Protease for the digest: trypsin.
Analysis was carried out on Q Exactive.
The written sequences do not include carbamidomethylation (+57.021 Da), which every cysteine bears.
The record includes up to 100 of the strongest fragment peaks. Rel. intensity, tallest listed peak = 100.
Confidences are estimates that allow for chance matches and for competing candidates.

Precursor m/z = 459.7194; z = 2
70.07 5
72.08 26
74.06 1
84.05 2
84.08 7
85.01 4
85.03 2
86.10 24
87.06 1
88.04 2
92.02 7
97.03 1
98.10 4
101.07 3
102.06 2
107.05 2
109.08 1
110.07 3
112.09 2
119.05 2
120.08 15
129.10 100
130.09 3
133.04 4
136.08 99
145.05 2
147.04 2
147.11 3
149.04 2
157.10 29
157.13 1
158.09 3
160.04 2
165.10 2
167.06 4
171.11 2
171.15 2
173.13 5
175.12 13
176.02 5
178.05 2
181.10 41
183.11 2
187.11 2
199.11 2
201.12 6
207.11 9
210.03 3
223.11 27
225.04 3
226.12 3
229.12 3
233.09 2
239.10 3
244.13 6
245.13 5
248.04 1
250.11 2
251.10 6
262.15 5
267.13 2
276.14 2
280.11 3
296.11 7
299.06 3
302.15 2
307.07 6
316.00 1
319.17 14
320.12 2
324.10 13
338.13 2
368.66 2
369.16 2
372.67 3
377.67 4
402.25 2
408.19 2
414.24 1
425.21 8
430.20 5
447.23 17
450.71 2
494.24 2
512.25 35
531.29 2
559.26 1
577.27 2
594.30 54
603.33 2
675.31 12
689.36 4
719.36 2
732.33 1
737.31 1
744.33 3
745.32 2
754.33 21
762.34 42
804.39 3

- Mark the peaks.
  {"immonium V": 72.08, "immonium R-NH3": 112.09, "a2": 129.10, "immonium Y": 136.08, "b2": 157.10, "y1-NH3": 158.09, "y1": 175.12, "int VS": 187.11, "int SY-CO": 223.11, "b3-H2O": 226.12, "int SY-H2O": 233.09, "b3": 244.13, "y2-NH3": 245.13, "int SY": 251.10, "y2": 262.15, "int SYS-H2O": 320.12, "int SYS": 338.13, "y6-H2O^2+": 372.67, "y3-NH3": 408.19, "y3": 425.21, "parent-H2O^2+": 450.71, "y4-H2O": 494.24, "y4": 512.25, "y5": 675.31, "y6-NH3": 745.32, "y6": 762.34}

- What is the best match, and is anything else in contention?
  GVSYSYSR (confidence 0.99)

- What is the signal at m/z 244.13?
  Ion b3 is the peak at m/z 244.13: the first 3 residues (GVS), charge 1+.

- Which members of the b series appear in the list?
  b2 and b3.